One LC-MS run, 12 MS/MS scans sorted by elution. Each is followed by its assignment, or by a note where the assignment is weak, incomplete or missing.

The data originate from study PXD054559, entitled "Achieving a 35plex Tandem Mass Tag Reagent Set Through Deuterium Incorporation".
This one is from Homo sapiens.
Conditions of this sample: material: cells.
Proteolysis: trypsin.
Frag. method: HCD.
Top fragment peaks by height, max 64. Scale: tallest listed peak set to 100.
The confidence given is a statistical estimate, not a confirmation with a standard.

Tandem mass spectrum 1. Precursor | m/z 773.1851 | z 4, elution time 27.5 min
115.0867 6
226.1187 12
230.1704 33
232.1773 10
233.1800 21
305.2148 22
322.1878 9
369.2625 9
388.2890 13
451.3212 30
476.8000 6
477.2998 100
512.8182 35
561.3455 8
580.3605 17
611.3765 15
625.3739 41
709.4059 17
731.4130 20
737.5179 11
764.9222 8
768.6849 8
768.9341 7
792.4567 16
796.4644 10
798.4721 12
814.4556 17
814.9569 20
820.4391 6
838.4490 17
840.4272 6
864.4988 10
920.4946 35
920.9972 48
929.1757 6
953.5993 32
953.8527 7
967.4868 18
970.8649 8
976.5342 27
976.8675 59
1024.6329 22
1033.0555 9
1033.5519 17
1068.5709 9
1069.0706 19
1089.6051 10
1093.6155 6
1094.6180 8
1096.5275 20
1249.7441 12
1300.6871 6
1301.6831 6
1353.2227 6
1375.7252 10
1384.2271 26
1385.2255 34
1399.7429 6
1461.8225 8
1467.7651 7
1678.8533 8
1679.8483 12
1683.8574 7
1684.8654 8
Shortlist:
- [+304.2071]-K[+304.2071]TDAPQPDVK[+304.2071]EEEEEK[+304.2071] as its M+1 isotope (confidence 0.99)
Formula: C110[13C]28H226N24[15N]8O45
Theoretical neutral mass: 3087.7082 Da
Stretches of unproven order: T2-D3, P7-D8
Explained peaks:
477.2998	b3^2
920.9972	y10^2+i
625.3739	b6^2
920.4946	y10^2
512.8182	b4^2
953.5993	b3
451.3212	y1
305.2148	tag ion
1024.6329	b4
814.9569	y8^2+i
1096.5275	y6
731.4130	b8^2
1069.0706	y13^2+i
967.4868	y5
709.4059	y3
1033.5519	y12^2+i
838.4490	y4
580.3605	y2
814.4556	y8^2
1249.7441	b6
226.1187	int(PQ)
737.5179	b1
369.2625	b1^2
1033.0555	y12^2
1068.5709	y13^2
764.9222	y7^2
561.3455	b5^2
768.6849	parent-NH3^4
1461.8225	b8
768.9341	parent-NH3^4+i
820.4391	y4-H2O

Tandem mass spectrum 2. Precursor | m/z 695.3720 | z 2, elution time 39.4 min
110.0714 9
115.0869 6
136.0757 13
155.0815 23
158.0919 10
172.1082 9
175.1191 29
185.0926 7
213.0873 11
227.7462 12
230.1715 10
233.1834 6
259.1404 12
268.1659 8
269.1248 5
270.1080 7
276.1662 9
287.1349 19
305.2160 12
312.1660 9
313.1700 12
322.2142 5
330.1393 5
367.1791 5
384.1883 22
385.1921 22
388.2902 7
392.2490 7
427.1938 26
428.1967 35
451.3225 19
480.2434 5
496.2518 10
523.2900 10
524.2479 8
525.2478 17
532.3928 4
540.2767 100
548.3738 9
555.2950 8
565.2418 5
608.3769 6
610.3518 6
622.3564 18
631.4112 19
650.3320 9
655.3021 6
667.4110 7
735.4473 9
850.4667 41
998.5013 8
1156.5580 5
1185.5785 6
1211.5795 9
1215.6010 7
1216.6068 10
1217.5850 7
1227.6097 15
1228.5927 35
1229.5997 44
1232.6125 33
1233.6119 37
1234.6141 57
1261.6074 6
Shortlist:
- [+304.2071]-SMVLDYTTR (confidence 0.99)
Formula: C54[13C]7H101N13[15N]2O19S
Theoretical neutral mass: 1388.7294 Da
Stretches of unproven order: Y6-T7
Explained peaks:
540.2767	y4
850.4667	b5
175.1191	y1
622.3564	b3
136.0757	imm Y
259.1404	y2-NH3
305.2160	tag ion
523.2900	b2
158.0919	y1-NH3
276.1662	y2
735.4473	b4
998.5013	y8
392.2490	b1
655.3021	y5

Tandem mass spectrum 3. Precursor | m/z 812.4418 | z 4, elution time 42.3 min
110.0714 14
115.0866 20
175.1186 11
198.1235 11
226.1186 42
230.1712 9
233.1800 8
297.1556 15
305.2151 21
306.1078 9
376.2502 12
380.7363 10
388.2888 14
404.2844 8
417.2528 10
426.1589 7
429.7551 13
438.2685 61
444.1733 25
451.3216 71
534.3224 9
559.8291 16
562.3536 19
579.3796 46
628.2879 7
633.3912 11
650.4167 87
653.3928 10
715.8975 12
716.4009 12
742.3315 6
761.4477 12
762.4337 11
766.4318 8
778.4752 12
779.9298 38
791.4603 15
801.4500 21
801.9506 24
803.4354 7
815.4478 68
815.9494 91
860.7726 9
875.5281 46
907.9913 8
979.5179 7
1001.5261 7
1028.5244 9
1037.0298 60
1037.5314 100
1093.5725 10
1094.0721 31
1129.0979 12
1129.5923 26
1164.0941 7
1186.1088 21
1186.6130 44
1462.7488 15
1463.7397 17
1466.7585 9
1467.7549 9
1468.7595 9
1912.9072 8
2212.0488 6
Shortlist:
- [+304.2071]-ASAVESLRPSQQAPSGSDLANPQAQK[+304.2071] as its M+1 isotope (confidence 0.98)
Formula: C125[13C]14H231N37[15N]4O47
Theoretical neutral mass: 3244.7297 Da
Stretches of unproven order: S2-A3, S6-R8, P9-Q11, P14-S17
Explained peaks:
1037.5314	b18^2+i
815.9494	b13^2+i
650.4167	y3
451.3216	y1
815.4478	b13^2
438.2685	y5^2
1037.0298	b18^2
579.3796	y2
875.5281	y5
1186.6130	b21^2+i
226.1186	int(PQ)
779.9298	b12^2
1094.0721	b19^2+i
1129.5923	b20^2+i
444.1733	int(PSGSD)
305.2151	tag ion
1186.1088	b21^2
562.3536	y2-NH3
559.8291	b8^2
297.1556	int(QAP)
429.7551	y5-NH3^2
778.4752	y4
1129.0979	b20^2
716.4009	b11^2+i
715.8975	b11^2
376.2502	b1
761.4477	y4-NH3
633.3912	b4
762.4337	b5
198.1235	int(PQ-CO)
1093.5725	b19^2
1028.5244	b18-NH3^2
534.3224	b3
979.5179	b17^2

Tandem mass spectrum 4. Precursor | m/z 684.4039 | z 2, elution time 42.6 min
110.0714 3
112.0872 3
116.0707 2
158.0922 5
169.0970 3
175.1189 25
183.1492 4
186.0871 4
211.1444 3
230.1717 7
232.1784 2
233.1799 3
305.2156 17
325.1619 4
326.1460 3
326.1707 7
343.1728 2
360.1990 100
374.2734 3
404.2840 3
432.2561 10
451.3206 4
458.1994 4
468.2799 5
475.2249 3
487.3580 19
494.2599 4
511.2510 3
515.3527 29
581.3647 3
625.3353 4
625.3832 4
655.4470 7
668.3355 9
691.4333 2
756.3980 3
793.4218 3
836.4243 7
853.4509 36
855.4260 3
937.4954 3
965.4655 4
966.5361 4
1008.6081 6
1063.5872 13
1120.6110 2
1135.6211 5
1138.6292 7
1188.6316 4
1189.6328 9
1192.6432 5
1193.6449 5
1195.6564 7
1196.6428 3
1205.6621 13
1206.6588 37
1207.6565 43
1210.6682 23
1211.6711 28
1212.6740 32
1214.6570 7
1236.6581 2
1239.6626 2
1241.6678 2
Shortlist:
- [+304.2071]-PLPAPLDGQR (confidence 0.99)
Formula: C55[13C]7H103N15[15N]2O17
Theoretical neutral mass: 1366.7893 Da
Stretches of unproven order: A4-L6, G8-Q9
Explained peaks:
360.1990	y3
853.4509	y8
515.3527	b2
175.1189	y1
487.3580	a2
305.2156	tag ion
668.3355	y6-NH3
326.1707	int(PLD)
836.4243	y8-NH3
1008.6081	b7
158.0922	y1-NH3
966.5361	y9
494.2599	int(PAPLD)
183.1492	int(LP-CO)
186.0871	int(GQ)
458.1994	y4-NH3
374.2734	a1
475.2249	y4
756.3980	y7
112.0872	imm R-NH3
511.2510	int(PLDGQ)
169.0970	int(PA)
211.1444	int(LP)
343.1728	y3-NH3

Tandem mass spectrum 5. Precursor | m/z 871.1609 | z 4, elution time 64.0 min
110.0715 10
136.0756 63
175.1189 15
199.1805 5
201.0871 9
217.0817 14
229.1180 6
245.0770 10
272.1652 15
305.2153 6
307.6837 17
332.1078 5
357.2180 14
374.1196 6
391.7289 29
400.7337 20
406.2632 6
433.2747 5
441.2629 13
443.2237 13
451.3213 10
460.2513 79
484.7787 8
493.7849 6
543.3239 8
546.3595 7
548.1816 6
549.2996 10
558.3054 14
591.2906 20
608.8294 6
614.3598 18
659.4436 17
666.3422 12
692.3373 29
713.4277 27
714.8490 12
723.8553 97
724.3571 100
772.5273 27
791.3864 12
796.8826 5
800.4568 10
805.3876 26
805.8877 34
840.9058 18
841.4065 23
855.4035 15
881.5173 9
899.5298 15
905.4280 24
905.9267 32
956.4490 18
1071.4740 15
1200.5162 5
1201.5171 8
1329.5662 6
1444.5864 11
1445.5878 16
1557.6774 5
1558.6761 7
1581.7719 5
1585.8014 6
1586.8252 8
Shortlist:
- [+304.2071]-THAVSVSETDDYAEIIDEEDTYTMPSTR as its M+2 isotope (confidence 0.99)
Formula: C141[13C]7H228N34[15N]2O58S
Theoretical neutral mass: 3478.5894 Da
Stretches of unproven order: P25-T27
Explained peaks:
724.3571	b11^2+i
723.8553	b11^2
460.2513	y4
136.0756	imm Y
805.8877	b12^2+i
905.9267	b14^2+i
692.3373	y6
391.7289	b5-H2O^2
713.4277	b4
805.3876	b12^2
905.4280	b14^2
841.4065	b13^2+i
400.7337	b5^2
591.2906	y5
840.9058	b13^2
614.3598	b3
956.4490	y8
307.6837	b3^2
1445.5878	y12+i
855.4035	y7
175.1189	y1
272.1652	b2^2
1071.4740	y9
899.5298	b6
217.0817	int(SE)
558.3054	b8^2
357.2180	b4^2
441.2629	b6-H2O^2
443.2237	y4-NH3
666.3422	b10^2
714.8490	b11-H2O^2
1444.5864	y12
800.4568	b5
245.0770	int(DE)
549.2996	b8-H2O^2
110.0715	imm H
201.0871	int(AE)
881.5173	b6-H2O
484.7787	b7-H2O^2
543.3239	b2
1201.5171	y10+i
1558.6761	y13+i
1329.5662	y11
608.8294	b9^2
493.7849	b7^2
406.2632	b1
374.1196	int(DEE)
229.1180	int(ID)
305.2153	tag ion
1200.5162	y10
1557.6774	y13
332.1078	int(TDD)

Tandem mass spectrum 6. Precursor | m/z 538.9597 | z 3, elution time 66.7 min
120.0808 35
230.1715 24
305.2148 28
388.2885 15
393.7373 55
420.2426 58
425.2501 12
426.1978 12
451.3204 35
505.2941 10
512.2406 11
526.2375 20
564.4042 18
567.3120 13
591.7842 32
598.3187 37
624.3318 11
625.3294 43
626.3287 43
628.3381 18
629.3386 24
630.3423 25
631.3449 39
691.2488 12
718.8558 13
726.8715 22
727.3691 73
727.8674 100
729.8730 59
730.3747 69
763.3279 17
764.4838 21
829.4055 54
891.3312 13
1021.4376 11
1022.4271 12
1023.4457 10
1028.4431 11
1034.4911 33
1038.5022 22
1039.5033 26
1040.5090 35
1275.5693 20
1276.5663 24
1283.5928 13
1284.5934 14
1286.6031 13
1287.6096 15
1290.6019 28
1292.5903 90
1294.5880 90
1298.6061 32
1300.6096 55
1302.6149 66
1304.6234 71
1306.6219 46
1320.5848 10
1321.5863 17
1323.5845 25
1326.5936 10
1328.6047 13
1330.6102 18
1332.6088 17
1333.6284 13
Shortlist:
- [+304.2071]-DFFDAEIK[+304.2071], carrying a sodium ion in place of a proton (+21.982 Da) at an undetermined site (confidence 0.90)
Explained peaks:
420.2426	b1
393.7373	y4^2
829.4055	b4
598.3187	y7^2
451.3204	y1
120.0808	imm F
305.2148	tag ion
564.4042	y2
567.3120	b2

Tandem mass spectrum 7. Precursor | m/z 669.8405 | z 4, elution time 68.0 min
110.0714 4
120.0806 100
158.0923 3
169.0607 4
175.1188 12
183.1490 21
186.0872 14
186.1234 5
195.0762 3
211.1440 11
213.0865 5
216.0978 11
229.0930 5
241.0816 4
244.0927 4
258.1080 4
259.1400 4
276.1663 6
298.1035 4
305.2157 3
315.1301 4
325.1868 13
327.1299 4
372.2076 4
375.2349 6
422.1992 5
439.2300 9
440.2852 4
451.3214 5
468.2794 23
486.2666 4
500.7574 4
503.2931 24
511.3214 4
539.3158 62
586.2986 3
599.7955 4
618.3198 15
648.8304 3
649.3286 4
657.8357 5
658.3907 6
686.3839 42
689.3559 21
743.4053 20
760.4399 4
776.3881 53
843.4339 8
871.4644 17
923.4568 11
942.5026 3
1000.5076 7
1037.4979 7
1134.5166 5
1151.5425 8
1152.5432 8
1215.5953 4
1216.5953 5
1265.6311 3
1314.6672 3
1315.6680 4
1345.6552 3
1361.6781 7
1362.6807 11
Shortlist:
- [+304.2071]-YAFGQETNVPLNNFSADQVTR as its M+1 isotope (confidence 0.99)
Formula: C112[13C]7H180N30[15N]2O38
Theoretical neutral mass: 2674.3312 Da
Stretches of unproven order: T7-N8, P10-L11
Explained peaks:
120.0806	imm F
539.3158	b2
776.3881	y7
686.3839	b3
503.2931	y4
468.2794	b1
689.3559	y6
183.1490	int(PL-CO)
743.4053	b4
871.4644	b5
618.3198	y5
186.0872	int(GQ)
325.1868	int(PLN)
175.1188	y1
211.1440	int(PL)
216.0978	int(TN)
923.4568	y8
1362.6807	y12+i
439.2300	int(PLNN)
1152.5432	y10+i
1151.5425	y10
1361.6781	y12
1000.5076	b6
1037.4979	y9
276.1663	y2
658.3907	a3
375.2349	y3
1134.5166	y10-NH3
1216.5953	b8+i
229.0930	int(NN)
1215.5953	b8
440.2852	a1
315.1301	int(GQE)
244.0927	int(DQ)
1315.6680	b9+i
486.2666	y4-NH3
259.1400	y2-NH3
258.1080	int(QE)
511.3214	a2
1314.6672	b9
305.2157	tag ion
586.2986	int(PLNNF)
158.0923	y1-NH3

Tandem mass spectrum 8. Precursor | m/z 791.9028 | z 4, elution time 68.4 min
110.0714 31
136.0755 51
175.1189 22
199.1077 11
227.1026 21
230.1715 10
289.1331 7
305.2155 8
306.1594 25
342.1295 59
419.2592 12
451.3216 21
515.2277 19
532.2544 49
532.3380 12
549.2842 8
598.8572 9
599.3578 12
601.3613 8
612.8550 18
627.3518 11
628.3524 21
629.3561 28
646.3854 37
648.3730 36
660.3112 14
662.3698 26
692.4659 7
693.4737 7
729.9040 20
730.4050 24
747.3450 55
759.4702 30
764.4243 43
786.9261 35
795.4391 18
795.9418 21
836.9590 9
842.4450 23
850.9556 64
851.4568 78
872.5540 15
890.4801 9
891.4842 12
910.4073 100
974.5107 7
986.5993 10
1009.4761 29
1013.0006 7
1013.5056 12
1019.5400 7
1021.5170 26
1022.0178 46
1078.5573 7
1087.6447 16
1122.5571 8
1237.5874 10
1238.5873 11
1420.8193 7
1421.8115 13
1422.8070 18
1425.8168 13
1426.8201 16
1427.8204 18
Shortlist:
- [+304.2071]-NLNIINTHAYNQPEDLVYSQPEMR as its M+1 isotope (confidence 0.99)
Formula: C132[13C]7H216N36[15N]2O44S
Theoretical neutral mass: 3162.5729 Da
Stretches of unproven order: P13-E14, P21-E22
Explained peaks:
910.4073	y7
851.4568	b12^2+i
850.9556	b12^2
342.1295	int(PED)
747.3450	y6
136.0755	imm Y
532.2544	y4
1022.0178	b15^2+i
646.3854	b3
648.3730	b9^2
786.9261	b11^2
110.0714	imm H
759.4702	b4
1009.4761	y8
629.3561	b3-NH3
1021.5170	b15^2
306.1594	y2
730.4050	b10^2+i
842.4450	b12-NH3^2
175.1189	y1
227.1026	int(PE)
729.9040	b10^2
515.2277	y4-NH3
612.8550	b8^2
1087.6447	b7
872.5540	b5
660.3112	y5
1013.5056	b15-NH3^2+i
419.2592	b1
532.3380	b2
1238.5873	y10+i
199.1077	int(PE-CO)
1237.5874	y10
986.5993	b6
890.4801	b13-H2O^2
305.2155	tag ion
1122.5571	y9
1013.0006	b15-NH3^2
289.1331	y2-NH3

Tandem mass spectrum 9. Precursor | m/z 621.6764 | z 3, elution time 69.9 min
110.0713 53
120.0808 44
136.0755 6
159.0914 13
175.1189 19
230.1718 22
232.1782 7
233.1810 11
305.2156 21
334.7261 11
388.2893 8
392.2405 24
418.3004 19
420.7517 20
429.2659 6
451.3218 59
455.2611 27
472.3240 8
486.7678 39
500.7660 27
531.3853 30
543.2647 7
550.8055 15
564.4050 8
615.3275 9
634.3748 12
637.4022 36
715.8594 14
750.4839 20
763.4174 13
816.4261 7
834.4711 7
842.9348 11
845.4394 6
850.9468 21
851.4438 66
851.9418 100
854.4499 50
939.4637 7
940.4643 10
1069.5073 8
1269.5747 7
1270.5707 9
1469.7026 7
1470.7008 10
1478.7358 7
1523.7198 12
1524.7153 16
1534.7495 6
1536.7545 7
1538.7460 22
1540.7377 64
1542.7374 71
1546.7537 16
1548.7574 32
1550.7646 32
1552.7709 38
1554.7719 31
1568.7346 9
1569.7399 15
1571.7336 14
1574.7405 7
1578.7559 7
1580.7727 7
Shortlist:
- [+304.2071]-SLEEAQEWLK[+304.2071] and a sodium ion in place of a proton (+21.982 Da), position not fixed by the fragments (confidence 0.40)
- other (confidence 0.60)
Explained peaks:
451.3218	y1
305.2156	tag ion
750.4839	y3
550.8055	y6^2
159.0914	imm W
763.4174	b4
634.3748	b3
615.3275	y7^2
564.4050	y2

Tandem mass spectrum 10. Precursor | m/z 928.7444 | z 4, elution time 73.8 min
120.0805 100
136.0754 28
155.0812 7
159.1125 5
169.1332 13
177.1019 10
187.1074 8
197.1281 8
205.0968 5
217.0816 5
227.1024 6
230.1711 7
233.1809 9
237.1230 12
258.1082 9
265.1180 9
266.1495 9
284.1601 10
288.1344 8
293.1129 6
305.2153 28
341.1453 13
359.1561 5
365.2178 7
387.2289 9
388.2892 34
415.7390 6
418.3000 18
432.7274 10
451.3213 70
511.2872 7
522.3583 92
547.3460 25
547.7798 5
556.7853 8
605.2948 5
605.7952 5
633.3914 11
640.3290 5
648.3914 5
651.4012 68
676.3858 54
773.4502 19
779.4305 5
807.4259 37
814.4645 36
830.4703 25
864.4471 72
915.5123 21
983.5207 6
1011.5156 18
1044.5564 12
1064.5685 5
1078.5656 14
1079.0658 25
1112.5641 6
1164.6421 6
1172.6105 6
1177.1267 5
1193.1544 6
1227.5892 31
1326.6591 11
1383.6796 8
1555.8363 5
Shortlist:
- [+304.2071]-LEEMGFTDVGPENK[+304.2071]PVSVQETYEAK[+304.2071] as its M+2 isotope (confidence 0.85)
- [+304.2071]-LEEMGFTDVGPEN[+0.9840]K[+304.2071]PVSVQETYEAK[+304.2071] as its M+1 isotope (confidence 0.10)
Formula: C146[13C]21H264N32[15N]6O53S
Theoretical neutral mass: 3708.9378 Da
Stretches of unproven order: P11-K14, P15-V18
Explained peaks (best match):
120.0805	imm F
522.3583	y2
864.4471	b5
451.3213	y1
651.4012	y3
676.3858	b3
807.4259	b4
814.4645	y4
1227.5892	b8
305.2153	tag ion
136.0754	imm Y
547.3460	b2
1079.0658	b14^2+i
915.5123	y5
773.4502	int(PENK[+304.2071])
1011.5156	b6
418.3000	b1
1078.5656	b14^2
341.1453	int(PEN)
169.1332	int(PV-CO)
237.1230	int(TY-CO)
1044.5564	y6
633.3914	y3-H2O
1326.6591	b9
177.1019	int(GF-CO)
284.1601	int(PVS)
265.1180	int(TY)
258.1082	int(QE)
266.1495	int(PVS-H2O)
187.1074	int(VS)
197.1281	int(PV)
1383.6796	b10
511.2872	int(PVSVQ)
155.0812	int(GP)
293.1129	int(YE)
227.1024	int(PE)
983.5207	a6
1112.5641	b7
1172.6105	y7
779.4305	a4
217.0816	int(TD)
359.1561	int(QET)
648.3914	a3
640.3290	int(PVSVQE)
159.1125	int(VS-CO)
205.0968	int(GF)

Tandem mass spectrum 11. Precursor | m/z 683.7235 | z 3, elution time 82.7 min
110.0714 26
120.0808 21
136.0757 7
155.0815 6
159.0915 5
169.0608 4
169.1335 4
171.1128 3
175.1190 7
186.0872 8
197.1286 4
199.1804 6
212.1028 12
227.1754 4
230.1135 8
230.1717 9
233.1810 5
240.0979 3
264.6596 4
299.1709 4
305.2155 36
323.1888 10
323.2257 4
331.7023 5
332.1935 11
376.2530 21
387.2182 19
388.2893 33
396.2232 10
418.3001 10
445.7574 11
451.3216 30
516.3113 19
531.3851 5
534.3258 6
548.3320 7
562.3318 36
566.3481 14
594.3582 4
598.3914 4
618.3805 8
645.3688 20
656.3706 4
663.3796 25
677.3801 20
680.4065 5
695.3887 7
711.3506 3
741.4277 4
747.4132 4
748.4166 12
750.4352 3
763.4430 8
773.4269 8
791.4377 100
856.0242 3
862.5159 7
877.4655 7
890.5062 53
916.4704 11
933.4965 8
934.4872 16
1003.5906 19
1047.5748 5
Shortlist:
- [+304.2071]-AWTQVLLGQAE[-18.0106]DK[+304.2071] (confidence 0.75)
- other (confidence 0.25)
Explained peaks:
791.4377	b4
890.5062	b5
305.2155	tag ion
562.3318	b2
451.3216	y1
663.3796	b3
376.2530	b1
677.3801	y3
645.3688	b3-H2O
1003.5906	b6
566.3481	y2
748.4166	y4
212.1028	int(TQ-H2O)
916.4704	y6-NH3
186.0872	int(GQ)
773.4269	b4-H2O
230.1135	int(TQ)
763.4430	a4
933.4965	y6
548.3320	y2-H2O
862.5159	a5
199.1804	int(LL-CO)
159.0915	imm W
299.1709	int(LGQ)
227.1754	int(LL)
171.1128	int(LG)

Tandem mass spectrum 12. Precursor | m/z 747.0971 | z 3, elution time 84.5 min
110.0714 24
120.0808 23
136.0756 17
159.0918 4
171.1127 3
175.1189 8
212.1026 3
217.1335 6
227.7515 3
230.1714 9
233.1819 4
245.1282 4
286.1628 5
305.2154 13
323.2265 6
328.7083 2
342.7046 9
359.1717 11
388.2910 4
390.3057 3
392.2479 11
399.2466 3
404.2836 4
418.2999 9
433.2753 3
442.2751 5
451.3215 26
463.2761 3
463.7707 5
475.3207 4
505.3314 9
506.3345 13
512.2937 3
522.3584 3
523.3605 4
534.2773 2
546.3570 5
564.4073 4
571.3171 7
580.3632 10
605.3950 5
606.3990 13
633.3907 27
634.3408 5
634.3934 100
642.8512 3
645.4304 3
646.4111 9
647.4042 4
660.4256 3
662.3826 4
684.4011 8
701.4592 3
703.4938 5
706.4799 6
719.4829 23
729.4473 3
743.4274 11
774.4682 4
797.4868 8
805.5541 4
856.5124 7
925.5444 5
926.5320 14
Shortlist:
- [+304.2071]-HELLQ[+0.9840]PFNVLYEK[+304.2071] (confidence 0.65)
- [+304.2071]-HELLQPFNVLYEK[+304.2071] as its M+1 isotope (confidence 0.15)
- [+304.2071]-HELLQPFN[+0.9840]VLYEK[+304.2071] (confidence 0.15)
Explained peaks (best match):
451.3215	y1
110.0714	imm H
120.0808	imm F
136.0756	imm Y
926.5320	b5
305.2154	tag ion
743.4274	y3
359.1717	int(PFN)
580.3632	y2
342.7046	b3^2
797.4868	b4
684.4011	b3
856.5124	y4
571.3171	b2
463.7707	b5^2
442.2751	b1
286.1628	b2^2
634.3408	b8-NH3^2
399.2466	b4^2
642.8512	b8^2
512.2937	b6^2